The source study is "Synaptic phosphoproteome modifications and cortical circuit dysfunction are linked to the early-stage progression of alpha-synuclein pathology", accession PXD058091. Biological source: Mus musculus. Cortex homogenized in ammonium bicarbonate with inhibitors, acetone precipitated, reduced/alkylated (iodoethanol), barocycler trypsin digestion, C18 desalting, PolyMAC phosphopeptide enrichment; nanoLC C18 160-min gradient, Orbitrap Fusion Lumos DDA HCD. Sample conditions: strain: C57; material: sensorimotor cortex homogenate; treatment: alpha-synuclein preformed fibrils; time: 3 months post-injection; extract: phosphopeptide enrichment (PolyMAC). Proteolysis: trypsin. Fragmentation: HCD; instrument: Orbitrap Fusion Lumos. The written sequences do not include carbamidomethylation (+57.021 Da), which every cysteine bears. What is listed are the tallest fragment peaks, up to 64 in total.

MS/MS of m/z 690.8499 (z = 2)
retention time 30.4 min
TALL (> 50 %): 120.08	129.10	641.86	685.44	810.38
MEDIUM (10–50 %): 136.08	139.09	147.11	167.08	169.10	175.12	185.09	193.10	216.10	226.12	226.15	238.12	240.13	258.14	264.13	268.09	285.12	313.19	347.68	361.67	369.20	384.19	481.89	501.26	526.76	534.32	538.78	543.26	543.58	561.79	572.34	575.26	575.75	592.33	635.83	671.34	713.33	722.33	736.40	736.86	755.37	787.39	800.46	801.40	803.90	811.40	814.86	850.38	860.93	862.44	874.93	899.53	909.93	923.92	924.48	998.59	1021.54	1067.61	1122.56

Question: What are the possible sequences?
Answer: SQS(ph)VVDPTALKR [0.99]

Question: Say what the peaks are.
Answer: [(175.12, "y1"), (216.10, "b2"), (285.12, "b3-H3PO4"), (384.19, "b4-H3PO4"), (534.32, "y10-H3PO4 2+"), (641.86, "p-H3PO4 2+"), (685.44, "y6"), (800.46, "y7"), (899.53, "y8"), (998.59, "y9"), (1067.61, "y10-H3PO4")]

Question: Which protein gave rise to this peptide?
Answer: Clavesin-2 (Clvs2, Q8BG92), residues 300 to 311.